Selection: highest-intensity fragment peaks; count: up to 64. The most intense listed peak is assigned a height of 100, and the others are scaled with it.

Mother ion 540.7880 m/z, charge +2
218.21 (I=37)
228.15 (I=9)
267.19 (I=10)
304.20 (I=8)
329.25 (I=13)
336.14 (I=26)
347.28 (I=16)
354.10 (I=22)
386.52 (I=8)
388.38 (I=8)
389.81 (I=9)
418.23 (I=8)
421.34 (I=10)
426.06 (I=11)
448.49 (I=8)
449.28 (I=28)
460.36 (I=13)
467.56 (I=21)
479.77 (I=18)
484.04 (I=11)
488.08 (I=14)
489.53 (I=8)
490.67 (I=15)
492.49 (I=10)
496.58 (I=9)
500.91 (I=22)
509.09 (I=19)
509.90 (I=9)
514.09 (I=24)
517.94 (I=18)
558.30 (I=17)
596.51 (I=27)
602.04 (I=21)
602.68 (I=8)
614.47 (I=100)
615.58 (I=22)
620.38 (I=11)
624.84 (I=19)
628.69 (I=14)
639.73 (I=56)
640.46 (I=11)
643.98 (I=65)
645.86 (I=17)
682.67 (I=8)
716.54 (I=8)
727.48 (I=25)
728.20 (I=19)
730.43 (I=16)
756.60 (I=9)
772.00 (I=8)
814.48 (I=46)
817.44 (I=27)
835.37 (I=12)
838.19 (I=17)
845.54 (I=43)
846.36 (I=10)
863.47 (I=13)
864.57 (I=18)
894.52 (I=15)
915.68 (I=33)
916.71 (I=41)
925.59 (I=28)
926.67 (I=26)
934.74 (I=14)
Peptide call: [+27.9949]-HTSLGPLEAK, 85%; else none of these, 15%
PTMs: formylation on the N-terminus | Formula: C47H77N13O16 | Monoisotopic mass: 1079.5611 Da | Precursor mass error: +0.3 ppm | Intensity explained: 37% | Cleavages seen: 7 of 9 | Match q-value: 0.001 | Taxon: Homo sapiens | Precursor neutral mass: 1079.561 Da
Fragment annotation:
218.21: y2
347.28: y3
460.36: y4
614.47: y6
727.48: y7
814.48: y8
915.68: y9
267.19: b2
354.10: b3
863.47: b8
329.25: y3-H2O
336.14: b3-H2O
449.28: b4-H2O
716.54: b7-H2O
845.54: b8-H2O
615.58: y6 13C
846.36: b8-H2O 13C

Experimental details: Sample from Homo sapiens. Proteins were digested with trypsin. The fragmentation method was CID, and the measurements were made on LTQ Orbitrap Elite. MS2 resolution: low (0.5 m/z tolerance).